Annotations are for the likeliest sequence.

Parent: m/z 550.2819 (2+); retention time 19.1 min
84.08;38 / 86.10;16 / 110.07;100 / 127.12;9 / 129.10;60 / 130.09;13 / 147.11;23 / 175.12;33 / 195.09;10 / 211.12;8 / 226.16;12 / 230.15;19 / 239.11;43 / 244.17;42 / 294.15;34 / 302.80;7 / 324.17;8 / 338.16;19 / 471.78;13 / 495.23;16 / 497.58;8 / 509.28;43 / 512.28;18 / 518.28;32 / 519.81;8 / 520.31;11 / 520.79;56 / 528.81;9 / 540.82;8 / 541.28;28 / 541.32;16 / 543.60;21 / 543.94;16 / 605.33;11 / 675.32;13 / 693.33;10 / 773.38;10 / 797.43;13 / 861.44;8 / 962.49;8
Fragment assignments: y(1) +K (147.11), y(2) +M(+15.99) (294.15), y(5) +PTI (605.33), y(8) +AAN (861.44), y(9) +T (962.49), b(2) +HT (239.11), b(5) +AAN (495.23), b(7) +PT (693.33), y(1)-H2O (129.10), y(1)-NH3 (130.09), y(2)-CH4SO (230.15), y(7)-NH3 (773.38), b(7)-H2O (675.32), b(7)-H2O++ (338.16), a(2) (211.12), prec-CH4SO++ (518.28), prec-H2O++ (541.28), imm K-NH3 (84.08), imm L/I (86.10), imm H (110.07)
Possible identities: {"HTAANPTIM(+15.99)K": "99%"}
PTMs: oxidation on M9
Calculated mass: 1098.5492 Da
Precursor error: +0.1 ppm
Bond coverage: 6 of 9
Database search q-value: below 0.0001
Precursor neutral mass: 1098.549 Da
Stretches of unproven order: A3-N5, P6-T7

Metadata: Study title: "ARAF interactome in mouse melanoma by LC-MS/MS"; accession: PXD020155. Sample from Mus musculus. Sample conditions: strain: NRAS-mutated mouse melanoma cells; material: cultured melanoma cells; medium: HAM F-12 with 10% fetal bovine serum; extract: anti-ARAF immunoprecipitation, on-bead tryptic digest. The digest was prepared with trypsin. Instrument: Q Exactive HF-X; fragmentation: HCD.